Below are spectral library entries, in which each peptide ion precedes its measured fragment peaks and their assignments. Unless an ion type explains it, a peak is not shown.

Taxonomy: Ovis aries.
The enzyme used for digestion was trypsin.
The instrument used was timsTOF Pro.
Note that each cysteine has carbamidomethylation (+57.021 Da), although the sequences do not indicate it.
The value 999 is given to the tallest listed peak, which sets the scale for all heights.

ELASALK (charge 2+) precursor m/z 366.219
215.143	26	a2
230.115	132	ASA internal
242.186	79	y2-H2O
260.200	377	y2
272.162	37	LAS internal
296.164	40	b3-H2O
331.235	107	y3
343.197	35	LASA internal
418.268	612	y4
471.293	86	y5-H2O
489.305	999	y5
602.389	69	y6
Conf.: 99%

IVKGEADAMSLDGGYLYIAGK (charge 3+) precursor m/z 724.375
275.172	147	y3
316.149	89	SLD internal
357.198	228	b7^2+
388.259	741	y4
440.220	155	YLY internal
492.749	284	b10-H2O^2+
493.246	437	b10-NH3^2+
501.752	522	b10^2+
527.313	123	b5
528.770	177	y10^2+
549.785	189	b11-NH3^2+
551.327	914	y5
664.398	290	y6
718.376	159	precursor-H2O^3+
784.416	999	b8
810.892	270	b16^2+
884.481	157	y8
915.457	306	b9
941.517	725	y9
970.979	97	y19-H2O^2+
1002.498	252	b10
1056.536	957	y10
1256.642	207	y12
Conf.: 99%

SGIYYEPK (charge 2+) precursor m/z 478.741
244.166	610	y2
249.158	88	IY-CO internal
265.117	62	YE-CO internal
277.156	60	IY internal
293.114	19	YE internal
299.137	393	YY-CO internal
327.135	24	YY internal
334.174	22	GIY internal
355.198	767	y3-H2O
373.208	88	y3
406.714	49	y6^2+
421.215	86	b4
456.178	19	YYE internal
536.272	619	y4
699.341	999	y5
812.435	150	y6
Conf.: 98%

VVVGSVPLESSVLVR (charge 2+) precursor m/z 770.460
199.145	11	b2
256.164	10	VVG internal
340.189	15	PLE internal
343.198	58	VVGS internal
355.232	25	b4
387.277	11	y3
424.257	203	b5-H2O
442.268	106	b5
500.296	133	y9^2+
513.341	19	a6
523.324	172	b6-H2O
541.332	43	b6
549.832	15	y10^2+
573.364	22	y5
660.400	37	y6
789.451	34	y7
999.584	999	y9
1098.653	38	y10
1185.685	61	y11
1242.696	55	y12
1341.775	47	y13
Conf.: 99%